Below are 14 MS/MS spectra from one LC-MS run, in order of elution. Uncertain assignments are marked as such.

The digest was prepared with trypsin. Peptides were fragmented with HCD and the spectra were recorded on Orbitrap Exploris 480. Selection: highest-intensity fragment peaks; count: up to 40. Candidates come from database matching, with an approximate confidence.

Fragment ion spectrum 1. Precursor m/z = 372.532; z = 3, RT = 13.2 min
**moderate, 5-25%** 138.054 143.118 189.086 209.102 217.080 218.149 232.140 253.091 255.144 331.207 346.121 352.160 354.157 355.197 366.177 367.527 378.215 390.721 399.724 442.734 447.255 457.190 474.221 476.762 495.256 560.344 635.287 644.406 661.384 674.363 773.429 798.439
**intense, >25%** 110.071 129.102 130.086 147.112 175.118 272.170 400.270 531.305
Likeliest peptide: VAM[Oxidation]HTIAGTAK
Posterior probability: 0.99
Chemical formula: C47H82N14O15S; Monoisotopic mass: 1114.5805 Da; Residues whose order the peaks leave open: V1-M3, A7-T9
Fragment annotation:
immonium H 110.07
y1-H2O 129.10
y1-NH3 130.09
a2 143.12
y1 147.11
y2 218.15
y8-H2O^2+ 390.72
y8^2+ 399.72
y5 447.26
y6 560.34
y7 661.38
y8 798.44

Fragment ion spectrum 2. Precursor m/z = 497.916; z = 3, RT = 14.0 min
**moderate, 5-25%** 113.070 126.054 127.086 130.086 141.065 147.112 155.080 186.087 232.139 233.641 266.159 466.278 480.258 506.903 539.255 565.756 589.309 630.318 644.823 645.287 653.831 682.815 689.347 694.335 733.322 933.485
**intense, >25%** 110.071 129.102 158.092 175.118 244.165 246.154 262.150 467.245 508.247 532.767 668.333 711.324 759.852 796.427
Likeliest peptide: NAELMHKSDYKR
Posterior probability: 0.99
Chemical formula: C63H102N20O20S; Monoisotopic mass: 1490.7300 Da; Residues whose order the peaks leave open: S8-D9, Y10-K11
Fragment annotation:
immonium H 110.07
a2 158.09
y1 175.12
b2 186.09
y3^2+ 233.64
int. HK 266.16
y3 466.28
y7^2+ 467.25
y8^2+ 532.77
y9^2+ 589.31
y10-H2O^2+ 644.82
y10^2+ 653.83
y5 668.33
y11^2+ 689.35
y6 796.43
y7 933.49

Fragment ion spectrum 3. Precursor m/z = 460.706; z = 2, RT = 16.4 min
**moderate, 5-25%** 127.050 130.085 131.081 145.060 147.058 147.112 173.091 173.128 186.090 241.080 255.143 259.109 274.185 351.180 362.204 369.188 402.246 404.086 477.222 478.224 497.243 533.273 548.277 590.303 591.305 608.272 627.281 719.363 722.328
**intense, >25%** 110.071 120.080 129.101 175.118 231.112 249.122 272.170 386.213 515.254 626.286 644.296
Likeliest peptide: EFEENPR
Posterior probability: 0.99
Chemical formula: C39H57N11O15; Monoisotopic mass: 919.4036 Da; Residues whose order the peaks leave open: E1-F2
Fragment annotation:
immonium F 120.08
y1 175.12
a2 249.12
y2-NH3 255.14
b2-H2O 259.11
y2 272.17
y3-NH3 369.19
y3 386.21
y4-H2O 497.24
y4 515.25
y5-H2O 626.29
y5 644.30

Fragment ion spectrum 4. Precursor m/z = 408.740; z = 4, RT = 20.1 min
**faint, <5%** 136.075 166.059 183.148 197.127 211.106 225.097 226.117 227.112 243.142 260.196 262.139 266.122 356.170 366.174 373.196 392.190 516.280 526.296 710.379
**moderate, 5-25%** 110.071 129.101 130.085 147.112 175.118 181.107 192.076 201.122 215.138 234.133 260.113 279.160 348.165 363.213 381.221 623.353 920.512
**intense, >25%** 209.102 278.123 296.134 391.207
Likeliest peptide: VEINKKPLSPHEIK
Posterior probability: 0.90
Chemical formula: C74H126N20O21; Monoisotopic mass: 1630.9406 Da; Residues whose order the peaks leave open: V1-K6, P7-L8, H11-E12
Fragment annotation:
immonium H 110.07
y1-H2O 129.10
y1-NH3 130.09
y1 147.11
a2 201.12
b2-H2O 211.11
y2 260.20
y4 526.30
y5 623.35
y6 710.38
y8 920.51

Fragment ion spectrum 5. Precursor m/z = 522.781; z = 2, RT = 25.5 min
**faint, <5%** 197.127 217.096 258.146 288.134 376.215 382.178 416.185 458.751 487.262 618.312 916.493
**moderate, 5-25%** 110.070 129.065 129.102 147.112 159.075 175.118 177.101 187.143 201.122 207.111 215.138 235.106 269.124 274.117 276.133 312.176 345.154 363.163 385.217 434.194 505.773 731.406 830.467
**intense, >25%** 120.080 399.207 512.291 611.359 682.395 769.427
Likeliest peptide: AGFSAVISHR
Posterior probability: 0.99
Chemical formula: C46H73N15O13; Monoisotopic mass: 1043.5512 Da; Residues whose order the peaks leave open: none
Fragment annotation:
immonium H 110.07
immonium F 120.08
b2 129.07
int. SA 159.08
y1 175.12
int. IS 201.12
int. FS-CO 207.11
int. FS-H2O 217.10
int. FS 235.11
int. SAV 258.15
b3 276.13
y2 312.18
b4-H2O 345.15
b4 363.16
y7-H2O^2+ 376.22
y3-NH3 382.18
y7^2+ 385.22
y3 399.21
y8^2+ 458.75
y9^2+ 487.26
y4 512.29
y5 611.36
y6 682.40
y7 769.43
y8 916.49

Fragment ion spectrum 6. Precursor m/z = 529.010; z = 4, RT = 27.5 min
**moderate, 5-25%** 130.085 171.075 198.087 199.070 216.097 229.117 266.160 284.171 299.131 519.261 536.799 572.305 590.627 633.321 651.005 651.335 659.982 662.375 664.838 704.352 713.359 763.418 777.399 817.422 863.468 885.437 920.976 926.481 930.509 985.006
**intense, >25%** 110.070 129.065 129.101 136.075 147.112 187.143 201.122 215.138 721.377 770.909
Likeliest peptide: TNGASEKELEQYTHQLHK
Posterior probability: 0.99
Chemical formula: C90H141N27O32; Monoisotopic mass: 2112.0236 Da; Residues whose order the peaks leave open: T1-N2, S5-E6, E8-Q11, H14-L16
Fragment annotation:
immonium H 110.07
y1-H2O 129.10
y1-NH3 130.09
immonium Y 136.08
y1 147.11
b2-H2O 198.09
b2-NH3 199.07
b2 216.10
y2-H2O 266.16
y2 284.17
y8-NH3^2+ 519.26
y14^3+ 590.63
y16^3+ 633.32
y5 662.38
y11-H2O^2+ 704.35
y11^2+ 713.36
y6 763.42
y12^2+ 777.40
y14^2+ 885.44
y15^2+ 920.98
y7 926.48

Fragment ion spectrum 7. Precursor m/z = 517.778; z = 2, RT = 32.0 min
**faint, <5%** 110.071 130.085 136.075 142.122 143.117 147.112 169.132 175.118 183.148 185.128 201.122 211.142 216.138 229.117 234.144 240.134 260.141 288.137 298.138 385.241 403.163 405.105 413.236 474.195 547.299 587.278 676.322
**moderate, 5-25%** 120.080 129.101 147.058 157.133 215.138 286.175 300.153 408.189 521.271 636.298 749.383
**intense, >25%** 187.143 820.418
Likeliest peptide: TIAIDIC[+71.0371]SK
Posterior probability: 0.90
Fragment annotation:
y1-H2O 129.10
y1-NH3 130.09
y1 147.11
int. IA-CO 157.13
int. IA 185.13
a2 187.14
int. ID-CO 201.12
b2 215.14
int. ID 229.12
y2 234.14
int. IC[+71.0371]-CO 260.14
b3 286.18
int. IC[+71.0371] 288.14
int. AID 300.15
int. DIC[+71.0371] 403.16
y3 408.19
int. IAID 413.24
y4 521.27
y5 636.30
y6 749.38
y7 820.42

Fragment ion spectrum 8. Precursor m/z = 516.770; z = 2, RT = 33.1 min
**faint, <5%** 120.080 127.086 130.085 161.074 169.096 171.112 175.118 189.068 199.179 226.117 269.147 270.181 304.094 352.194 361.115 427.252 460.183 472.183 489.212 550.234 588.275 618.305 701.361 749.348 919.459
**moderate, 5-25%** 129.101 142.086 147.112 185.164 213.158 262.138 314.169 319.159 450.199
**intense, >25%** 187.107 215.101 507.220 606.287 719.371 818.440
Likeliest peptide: DVVLVGMGDK
Posterior probability: 0.99
Chemical formula: C44H77N11O15S; Monoisotopic mass: 1031.5321 Da; Residues whose order the peaks leave open: D1-V2
Fragment annotation:
y1-H2O 129.10
y1-NH3 130.09
y1 147.11
int. GM-CO 161.07
int. VL-CO 185.16
a2 187.11
int. GM 189.07
int. VL 213.16
b2 215.10
y2 262.14
int. LVG 270.18
int. MGD 304.09
b3 314.17
y3 319.16
int. GMGD 361.12
b4 427.25
y4 450.20
y5-H2O 489.21
y5 507.22
y6-H2O 588.28
y6 606.29
y7-H2O 701.36
y7 719.37
y8 818.44

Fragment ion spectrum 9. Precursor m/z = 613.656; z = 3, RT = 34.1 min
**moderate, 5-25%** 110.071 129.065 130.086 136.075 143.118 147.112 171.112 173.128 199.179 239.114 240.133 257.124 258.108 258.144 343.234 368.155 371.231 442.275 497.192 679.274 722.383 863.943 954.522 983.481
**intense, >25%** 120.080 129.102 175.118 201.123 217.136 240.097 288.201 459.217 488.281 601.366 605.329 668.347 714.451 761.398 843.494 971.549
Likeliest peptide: LGFSVLENEKEFNKGK
Posterior probability: 0.90
Chemical formula: C83H131N21O26; Monoisotopic mass: 1837.9574 Da; Residues whose order the peaks leave open: L1-G2, S4-V5, L6-K10, E11-G15
Fragment annotation:
immonium F 120.08
y1-H2O 129.10
y1-NH3 130.09
a2 143.12
y1 147.11
b2 171.11
y11^2+ 668.35
y6 722.38
y13^2+ 761.40
Looks chimeric with: QQQELIAELR, 2+, precursor 614.33. Ions: y1 175.12, b2 257.12, y2 288.20, y4 488.28, y5 601.37, y6 714.45, y7 843.49, y8 971.55

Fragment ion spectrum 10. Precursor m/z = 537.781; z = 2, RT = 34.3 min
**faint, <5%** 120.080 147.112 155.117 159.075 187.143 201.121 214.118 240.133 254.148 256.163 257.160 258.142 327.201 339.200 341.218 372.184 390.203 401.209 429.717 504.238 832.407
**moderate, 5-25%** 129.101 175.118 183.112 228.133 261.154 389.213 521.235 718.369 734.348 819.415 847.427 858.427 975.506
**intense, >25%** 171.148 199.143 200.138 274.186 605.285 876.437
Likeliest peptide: NLINVMENK
Posterior probability: 0.99
Chemical formula: C45H79N13O15S; Monoisotopic mass: 1073.5539 Da; Residues whose order the peaks leave open: N1-L2, N4-V5, M6-E7
Fragment annotation:
y1-H2O 129.10
y1 147.11
a2 200.14
b2 228.13
y2 261.15
b3 341.22
y3-H2O 372.18
y4 521.24
y6 734.35
y7 847.43

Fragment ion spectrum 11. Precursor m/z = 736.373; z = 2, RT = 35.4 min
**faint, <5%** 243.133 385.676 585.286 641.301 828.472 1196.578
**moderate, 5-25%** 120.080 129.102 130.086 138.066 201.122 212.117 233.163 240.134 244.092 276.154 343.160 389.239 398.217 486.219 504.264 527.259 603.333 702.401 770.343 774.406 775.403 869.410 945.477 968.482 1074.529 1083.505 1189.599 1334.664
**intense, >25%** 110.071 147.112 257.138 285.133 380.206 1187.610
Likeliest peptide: HFLENEVVDLEK
Posterior probability: 0.99
Chemical formula: C66H102N16O22; Monoisotopic mass: 1470.7355 Da; Residues whose order the peaks leave open: H1-F2
Fragment annotation:
immonium H 110.07
immonium F 120.08
y1-H2O 129.10
y1-NH3 130.09
y1 147.11
int. LE 243.13
int. EN 244.09
a2 257.14
y2 276.15
b2 285.13
int. NEV 343.16
b3-H2O 380.21
b6^2+ 385.68
y3 389.24
b3 398.22
int. LENE 486.22
y4 504.26
b4 527.26
y5 603.33
b5 641.30
y6 702.40
b6 770.34
b7 869.41
y8 945.48
b8 968.48
y9 1074.53
b9 1083.51
y10 1187.61

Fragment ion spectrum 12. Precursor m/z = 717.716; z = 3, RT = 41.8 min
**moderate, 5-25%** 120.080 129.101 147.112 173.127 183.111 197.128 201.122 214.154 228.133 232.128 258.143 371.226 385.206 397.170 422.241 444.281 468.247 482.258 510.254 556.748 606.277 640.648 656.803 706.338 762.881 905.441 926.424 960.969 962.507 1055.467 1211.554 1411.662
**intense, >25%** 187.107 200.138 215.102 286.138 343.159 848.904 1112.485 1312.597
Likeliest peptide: NLSENIYLRPTSEVLFQK
Posterior probability: 0.60
Fragment annotation:
immonium F 120.08
y1-H2O 129.10
y1 147.11
a2 200.14
b2 228.13
y2-NH3 258.14
y3 422.24
y16^2+ 962.51

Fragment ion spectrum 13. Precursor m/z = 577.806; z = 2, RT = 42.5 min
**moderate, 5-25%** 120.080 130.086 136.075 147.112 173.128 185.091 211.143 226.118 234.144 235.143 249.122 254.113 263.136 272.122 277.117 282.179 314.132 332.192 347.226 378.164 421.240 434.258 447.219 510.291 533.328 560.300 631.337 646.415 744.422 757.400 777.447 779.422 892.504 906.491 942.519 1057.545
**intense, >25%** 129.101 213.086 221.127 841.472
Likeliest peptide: TFEMLVSISK
Posterior probability: 0.99
Chemical formula: C52H87N11O16S; Monoisotopic mass: 1153.6053 Da; Residues whose order the peaks leave open: T1-F2
Fragment annotation:
immonium F 120.08
y1-H2O 129.10
y1-NH3 130.09
y1 147.11
a2 221.13
y2 234.14
b2 249.12
int. FE 277.12
y3 347.23
b3 378.16
y4 434.26
y5 533.33
y6 646.42
y7 777.45
y8 906.49

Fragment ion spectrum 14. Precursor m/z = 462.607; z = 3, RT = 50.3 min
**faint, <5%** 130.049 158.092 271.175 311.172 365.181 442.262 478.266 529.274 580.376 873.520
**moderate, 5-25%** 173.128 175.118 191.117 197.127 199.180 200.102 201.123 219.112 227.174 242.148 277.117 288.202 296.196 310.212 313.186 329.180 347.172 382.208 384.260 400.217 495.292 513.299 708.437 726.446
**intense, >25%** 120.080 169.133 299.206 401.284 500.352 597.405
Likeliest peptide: LSIQAFEPVLIR
Posterior probability: 0.99
Chemical formula: C65H108N16O17; Monoisotopic mass: 1384.8078 Da; Residues whose order the peaks leave open: L1-S2, I3-Q4
Fragment annotation:
immonium F 120.08
y1-NH3 158.09
int. PV-CO 169.13
a2 173.13
y1 175.12
int. AF-CO 191.12
int. PV 197.13
int. LI-CO 199.18
int. QA 200.10
b2 201.12
int. AF 219.11
int. LI 227.17
int. IQ 242.15
y2-NH3 271.18
int. FE 277.12
y2 288.20
b3-H2O 296.20
y5^2+ 299.21
int. PVL 310.21
int. SIQ-H2O 311.17
int. IQA 313.19
int. SIQ 329.18
int. QAF 347.17
y3-NH3 384.26
int. SIQA 400.22
y3 401.28
b4 442.26
b5-H2O 495.29
y4 500.35
b5 513.30
y5-NH3 580.38
y5 597.41
y6-H2O 708.44
y6 726.45
y7 873.52